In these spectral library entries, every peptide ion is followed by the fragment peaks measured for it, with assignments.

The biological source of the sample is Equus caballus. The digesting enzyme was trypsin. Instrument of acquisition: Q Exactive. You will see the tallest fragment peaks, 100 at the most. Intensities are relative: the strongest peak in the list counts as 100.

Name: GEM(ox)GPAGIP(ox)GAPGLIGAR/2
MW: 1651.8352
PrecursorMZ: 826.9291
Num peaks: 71
115.09 2
127.09 3 GP-CO internal
129.10 2
141.07 1
141.10 2 PA-CO internal
155.08 5 GP internal
159.08 2 a2+
169.10 4 PA internal
171.08 3 P(ox)G internal
171.11 2 GI internal
172.11 2
175.12 8 y1+
186.12 2
187.07 4 b2+
195.08 2
205.07 3 M(ox)G internal
226.12 9 GPA internal
238.12 1
242.11 3 P(ox)GA internal
243.15 2
268.17 4 PGL internal
277.09 1 EM(ox) internal
283.14 4 GPAG internal
302.12 2 M(ox)GP internal
303.18 6 y3+
311.21 7
316.10 4 b3-H2O+
334.11 6 b3+
339.20 2 PAGI internal
345.16 3
351.20 1
353.26 2
366.18 3
368.23 6
373.16 2 M(ox)GPA internal
381.25 2 PGLI internal
391.13 2 b4+
396.19 2 P(ox)GAPG internal
396.22 4
416.26 3 y4+
430.18 3
447.99 2
459.19 3
477.21 2
479.26 3
481.28 2
495.22 4 b6-CH4SO+
509.27 3 PAGIP(ox)G internal
515.27 2
534.23 2
541.21 2 b6-H2O+
552.24 6 b7-CH4SO+
616.24 2 b7+
622.36 3
637.33 2
647.32 4
665.33 6 b8-CH4SO+
666.40 2 y7-NH3+
683.42 14 y7+
701.33 2 a8+
711.32 2 b8-H2O+
729.32 2 b8+
811.48 4 y9+
906.52 2
907.50 4 y10-NH3+
924.53 100 y10+
1037.61 6 y11+
1094.63 13 y12+
1165.68 3 y13+
1262.73 6 y14+
1319.75 7 y15+
Confidence: good